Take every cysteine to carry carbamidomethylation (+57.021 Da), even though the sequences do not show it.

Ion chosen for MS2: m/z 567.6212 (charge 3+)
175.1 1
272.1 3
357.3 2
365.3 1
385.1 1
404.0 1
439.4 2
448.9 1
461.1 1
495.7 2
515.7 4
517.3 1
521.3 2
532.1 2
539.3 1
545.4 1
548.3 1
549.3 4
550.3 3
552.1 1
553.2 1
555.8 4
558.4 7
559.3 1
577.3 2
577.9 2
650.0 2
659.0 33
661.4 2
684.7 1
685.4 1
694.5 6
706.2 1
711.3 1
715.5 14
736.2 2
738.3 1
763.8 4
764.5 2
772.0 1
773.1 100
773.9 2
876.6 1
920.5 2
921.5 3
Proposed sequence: GVDIYYISDRDKEK
Probability correct: 99%
Mods: none | Theoretical neutral mass: 1699.8417 Da | Mass error: +0.0 ppm | Explained intensity: 69% | Backbone bonds with an ion: 5 of 13 | From protein: 5'-nucleotidase, lipoprotein e(P4) family protein (NWMN_0249, A0A0H3K5Z1) | Residues: 155-168 | Organism: Staphylococcus aureus | Observed mass: 1699.842 Da
Interpreted peaks: b3 272.1; y8(2+) 495.7; y12(3+) 515.7; y9(2+) 577.3; y10(2+) 659.0; y11(2+) 715.5; y12-18(2+) 763.8; y12(2+) 773.1

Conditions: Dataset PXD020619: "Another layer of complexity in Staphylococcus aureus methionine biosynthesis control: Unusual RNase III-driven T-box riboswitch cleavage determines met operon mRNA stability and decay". The sample was sourced from Staphylococcus aureus subsp. aureus str. Newman. Digestion protease: trypsin. Which fragmentation method? CID. MS2 resolution: low (0.5 m/z tolerance).